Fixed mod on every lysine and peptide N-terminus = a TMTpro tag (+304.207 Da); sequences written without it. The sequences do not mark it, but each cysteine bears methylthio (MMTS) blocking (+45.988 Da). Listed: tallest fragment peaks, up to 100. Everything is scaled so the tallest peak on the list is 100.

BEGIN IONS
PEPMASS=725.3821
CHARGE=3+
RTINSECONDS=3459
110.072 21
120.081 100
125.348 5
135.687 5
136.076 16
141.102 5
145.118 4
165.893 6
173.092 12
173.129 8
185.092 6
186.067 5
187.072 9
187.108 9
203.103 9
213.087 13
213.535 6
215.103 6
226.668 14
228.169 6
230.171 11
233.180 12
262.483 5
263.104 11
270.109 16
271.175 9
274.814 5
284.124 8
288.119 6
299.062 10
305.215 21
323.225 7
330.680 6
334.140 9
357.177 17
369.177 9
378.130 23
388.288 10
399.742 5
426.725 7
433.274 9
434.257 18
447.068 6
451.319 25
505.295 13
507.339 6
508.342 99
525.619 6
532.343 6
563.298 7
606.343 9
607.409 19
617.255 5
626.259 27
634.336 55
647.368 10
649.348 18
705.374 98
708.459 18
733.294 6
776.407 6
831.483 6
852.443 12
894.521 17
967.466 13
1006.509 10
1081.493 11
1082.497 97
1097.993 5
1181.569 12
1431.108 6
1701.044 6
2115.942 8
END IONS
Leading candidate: EAEAFDDVVGETVGK
Conf.: confident, 99%
Also possible: none found
PTMs: only the fixed ones; Monoisotopic mass: 2173.1400 Da; Precursor mass error: -7.1 ppm; Bond coverage: 13 of 14; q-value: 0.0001; Source protein: Microtubule-associated protein 4 (MAP4, P27816); Protein positions: 30-44; Taxon: Homo sapiens; Measured neutral mass: 2173.124 Da; Peptide ends: one end was not made by the enzyme; Order taken from the database: G10-E11
Peak labels:
* 120.081 = imm. F
* 508.342 = y2
* 705.374 = b4
* 1082.497 = b7
* 634.336 = b3
* 451.319 = y1
* 378.130 = internal FDD
* 305.215 = cleaved tag
* 607.409 = y3
* 434.257 = b1
* 708.459 = y4
* 894.521 = y6
* 270.109 = internal GET-H2O
* 967.466 = b6
* 505.295 = b2
* 1181.569 = b8
* 852.443 = b5
* 263.104 = internal FD
* 187.108 = internal DV-CO
* 334.140 = internal AFD
* 606.343 = a3
* 187.072 = internal GE
* 288.119 = internal GET
* 215.103 = internal DV

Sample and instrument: Species: Homo sapiens. Digestion was done with trypsin. Which instrument and fragmentation? Orbitrap Exploris 480 and HCD.